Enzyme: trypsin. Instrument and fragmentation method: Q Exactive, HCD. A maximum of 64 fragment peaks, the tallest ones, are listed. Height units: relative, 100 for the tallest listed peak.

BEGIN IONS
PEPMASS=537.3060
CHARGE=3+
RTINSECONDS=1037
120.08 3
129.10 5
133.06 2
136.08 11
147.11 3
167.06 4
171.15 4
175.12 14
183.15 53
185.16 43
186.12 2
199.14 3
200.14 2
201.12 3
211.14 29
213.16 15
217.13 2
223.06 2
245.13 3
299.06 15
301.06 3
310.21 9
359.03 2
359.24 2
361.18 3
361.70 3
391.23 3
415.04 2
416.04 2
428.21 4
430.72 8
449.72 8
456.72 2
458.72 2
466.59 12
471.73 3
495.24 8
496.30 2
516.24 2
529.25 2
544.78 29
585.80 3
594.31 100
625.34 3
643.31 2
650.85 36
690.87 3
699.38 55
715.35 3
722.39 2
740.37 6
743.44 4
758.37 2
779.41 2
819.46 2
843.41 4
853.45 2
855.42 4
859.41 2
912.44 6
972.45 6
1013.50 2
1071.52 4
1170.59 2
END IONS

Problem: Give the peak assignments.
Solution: 171.15 (VV-CO internal); 175.12 (y1+); 183.15 (PI-CO internal); 185.16 (a2+); 199.14 (VV internal); 211.14 (PI internal); 213.16 (b2+); 310.21 (b3+); 361.18 (y3+); 430.72 (y7++); 466.59 (y12+++); 495.24 (y8++); 544.78 (y9++); 585.80 (y10-NH3++); 594.31 (y10++); 650.85 (y11++); 690.87 (y12-NH3++); 699.38 (y12++); 715.35 (y6-NH3+); 843.41 (y7-NH3+); 972.45 (y8-NH3+); 1071.52 (y9-NH3+); 1170.59 (y10-NH3+)

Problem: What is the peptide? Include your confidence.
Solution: LVPIVVEQTNRGER
Probability correct: 99%